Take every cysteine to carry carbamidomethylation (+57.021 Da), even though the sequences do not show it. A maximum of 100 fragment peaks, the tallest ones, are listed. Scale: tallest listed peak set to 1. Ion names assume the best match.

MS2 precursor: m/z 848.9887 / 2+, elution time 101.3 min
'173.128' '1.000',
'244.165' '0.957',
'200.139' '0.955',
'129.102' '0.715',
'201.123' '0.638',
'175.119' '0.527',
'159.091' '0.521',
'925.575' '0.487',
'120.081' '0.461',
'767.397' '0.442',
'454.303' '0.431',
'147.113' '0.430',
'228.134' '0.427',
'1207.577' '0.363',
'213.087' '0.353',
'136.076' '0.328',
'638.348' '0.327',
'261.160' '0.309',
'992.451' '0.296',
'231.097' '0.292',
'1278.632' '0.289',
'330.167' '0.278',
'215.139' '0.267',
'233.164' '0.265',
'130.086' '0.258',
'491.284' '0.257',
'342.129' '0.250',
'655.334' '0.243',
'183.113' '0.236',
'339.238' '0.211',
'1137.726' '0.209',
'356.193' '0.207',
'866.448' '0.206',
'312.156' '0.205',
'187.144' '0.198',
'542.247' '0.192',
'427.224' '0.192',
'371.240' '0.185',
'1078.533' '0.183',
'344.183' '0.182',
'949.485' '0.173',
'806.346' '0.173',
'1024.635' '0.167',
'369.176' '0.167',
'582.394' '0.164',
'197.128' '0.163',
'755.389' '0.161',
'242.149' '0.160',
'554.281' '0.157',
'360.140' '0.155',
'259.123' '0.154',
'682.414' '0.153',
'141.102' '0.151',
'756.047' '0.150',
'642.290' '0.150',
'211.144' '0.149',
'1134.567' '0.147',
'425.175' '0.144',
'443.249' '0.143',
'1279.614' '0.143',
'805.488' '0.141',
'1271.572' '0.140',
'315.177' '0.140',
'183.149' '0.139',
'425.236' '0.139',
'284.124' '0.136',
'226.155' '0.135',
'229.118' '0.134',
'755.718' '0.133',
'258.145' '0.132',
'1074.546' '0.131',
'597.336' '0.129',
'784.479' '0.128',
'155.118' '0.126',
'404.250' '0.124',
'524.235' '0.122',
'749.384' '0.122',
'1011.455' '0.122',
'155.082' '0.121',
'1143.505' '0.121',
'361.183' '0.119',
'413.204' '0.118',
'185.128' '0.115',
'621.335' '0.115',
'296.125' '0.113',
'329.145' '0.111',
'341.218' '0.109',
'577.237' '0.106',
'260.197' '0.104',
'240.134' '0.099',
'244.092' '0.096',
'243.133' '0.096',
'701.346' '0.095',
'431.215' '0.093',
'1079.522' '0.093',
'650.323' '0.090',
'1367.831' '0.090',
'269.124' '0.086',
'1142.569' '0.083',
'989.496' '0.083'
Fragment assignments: 147.113 y1, 244.165 y2, 454.303 y4, 582.394 y5, 925.575 y8, 1024.635 y9, 1137.726 y10, 1367.831 y12, 201.123 b2, 330.167 b3, 431.215 b4, 129.102 y1-H2O, 130.086 y1-NH3, 226.155 y2-H2O, 339.238 y3-H2O, 404.250 y7-NH3 2+, 183.113 b2-H2O, 312.156 b3-H2O, 413.204 b4-H2O, 542.247 b5-H2O, 655.334 b6-H2O, 173.128 a2, 342.129 internal-ETE-H2O, 344.183 internal-TEL, 360.140 internal-ETE, 443.249 internal-TELV
Putative peptide: TVETELVTEIKPIPK - very high
Elemental formula: C77H133N17O25
Calculated monoisotopic mass: 1695.9659 Da
Mass error: -1.8 ppm
Share of listed intensity explained: 36%
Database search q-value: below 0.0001
Taxon: Schistosoma mansoni
Observed mass: 1695.963 Da
Apparently also in the isolation window: NIQAEEM(ox)VEFSSGLK (2+, m/z 849.41): 228.134 b2, 260.197 y2, 356.193 b3, 491.284 y5, 638.348 y6, 767.397 y7

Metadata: The sample was taken from Schistosoma mansoni. Sample conditions: material: male head; time: adult, 45 days after mouse infection; sex: male. The digesting enzyme was trypsin.